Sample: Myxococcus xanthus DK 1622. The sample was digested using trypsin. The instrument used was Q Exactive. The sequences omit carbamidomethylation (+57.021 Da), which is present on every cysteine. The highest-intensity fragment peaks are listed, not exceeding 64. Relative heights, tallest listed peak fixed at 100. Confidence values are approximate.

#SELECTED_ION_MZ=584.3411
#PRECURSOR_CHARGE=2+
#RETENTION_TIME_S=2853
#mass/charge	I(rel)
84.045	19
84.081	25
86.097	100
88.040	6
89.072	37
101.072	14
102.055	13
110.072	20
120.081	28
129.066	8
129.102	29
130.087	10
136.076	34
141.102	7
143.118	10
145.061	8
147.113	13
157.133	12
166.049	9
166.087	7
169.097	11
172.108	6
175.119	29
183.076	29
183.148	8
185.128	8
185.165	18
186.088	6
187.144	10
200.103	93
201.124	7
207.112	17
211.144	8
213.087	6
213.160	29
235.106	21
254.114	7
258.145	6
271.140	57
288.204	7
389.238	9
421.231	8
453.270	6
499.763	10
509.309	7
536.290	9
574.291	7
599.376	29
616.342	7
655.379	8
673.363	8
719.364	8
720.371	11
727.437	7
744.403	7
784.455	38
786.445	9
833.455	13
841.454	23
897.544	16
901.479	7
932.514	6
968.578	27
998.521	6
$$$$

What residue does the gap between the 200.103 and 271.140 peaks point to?
The gap amounts to 71.037; the matching residue is alanine (A) at residue mass 71.037.

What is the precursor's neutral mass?
1166.668 Da [(m/z − 1.00728) × 2].

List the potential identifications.
AQALGGAPLLEK
Confidence: 99%
Other possibilities: none

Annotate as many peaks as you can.
147.113 -> y1+ | 389.238 -> y3+ | 599.376 -> y5+ | 727.437 -> y7+ | 784.455 -> y8+ | 897.544 -> y9+ | 968.578 -> y10+ | 200.103 -> b2+ | 271.140 -> b3+ | 129.102 -> y1-H2O+ | 130.087 -> y1-NH3+ | 258.145 -> y2-H2O+ | 183.076 -> b2-NH3+ | 254.114 -> b3-NH3+ | 172.108 -> a2+ | 129.066 -> internal GA | 141.102 -> internal AP-CO | 157.133 -> internal AL-CO | 169.097 -> internal AP | 183.148 -> internal PL-CO | 185.128 -> internal AL | 186.088 -> internal GGA | 211.144 -> internal PL | 453.270 -> internal PLLE | 84.045 -> imm(E-H2O) | 84.081 -> imm(K-NH3) | 86.097 -> imm(L/I) | 101.072 -> imm(Q) | 102.055 -> imm(E)
Further peaks fit a co-eluting peptide: AVPDGLAEQLR, 2+, precursor 584.82. Ions: 175.119 -> y1+ | 288.204 -> y2+ | 616.342 -> y5+ | 786.445 -> y7+ | 901.479 -> y8+ | 998.521 -> y9+